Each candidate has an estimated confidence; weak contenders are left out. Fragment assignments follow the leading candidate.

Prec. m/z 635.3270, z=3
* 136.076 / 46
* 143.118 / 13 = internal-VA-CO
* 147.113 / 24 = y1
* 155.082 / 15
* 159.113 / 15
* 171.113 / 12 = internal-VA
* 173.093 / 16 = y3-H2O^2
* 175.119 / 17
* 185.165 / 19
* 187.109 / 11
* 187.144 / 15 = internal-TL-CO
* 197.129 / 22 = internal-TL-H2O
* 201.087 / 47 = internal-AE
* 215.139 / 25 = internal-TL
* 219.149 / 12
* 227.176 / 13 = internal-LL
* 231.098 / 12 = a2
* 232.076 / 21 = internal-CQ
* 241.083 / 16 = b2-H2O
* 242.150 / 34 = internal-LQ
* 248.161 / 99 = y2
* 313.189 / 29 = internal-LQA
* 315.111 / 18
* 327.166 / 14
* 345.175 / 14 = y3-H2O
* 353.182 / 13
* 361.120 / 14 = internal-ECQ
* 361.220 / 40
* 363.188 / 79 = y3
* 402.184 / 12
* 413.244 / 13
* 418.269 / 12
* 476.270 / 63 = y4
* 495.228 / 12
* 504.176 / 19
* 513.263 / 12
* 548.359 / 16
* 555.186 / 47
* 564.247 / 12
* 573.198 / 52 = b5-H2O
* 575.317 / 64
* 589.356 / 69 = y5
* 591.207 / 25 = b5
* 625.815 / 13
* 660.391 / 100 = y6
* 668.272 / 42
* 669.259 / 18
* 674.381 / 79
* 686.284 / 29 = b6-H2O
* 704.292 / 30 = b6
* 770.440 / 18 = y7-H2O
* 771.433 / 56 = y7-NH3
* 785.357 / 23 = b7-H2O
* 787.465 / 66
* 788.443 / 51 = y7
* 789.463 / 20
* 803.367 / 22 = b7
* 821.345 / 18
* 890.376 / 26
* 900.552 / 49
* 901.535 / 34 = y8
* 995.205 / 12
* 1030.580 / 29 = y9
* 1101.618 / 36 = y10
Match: EECQTLVAELQALLDTK, 0.99
Mods: none
Theoretical neutral mass: 1902.9608 Da
Precursor error: -0.9 ppm
Precursor neutral mass: 1902.959 Da
Order not shown by the fragments: E1-T5

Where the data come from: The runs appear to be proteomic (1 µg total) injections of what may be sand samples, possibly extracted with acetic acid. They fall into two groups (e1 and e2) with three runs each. The sample was digested using trypsin. Precursor fragmentation: HCD.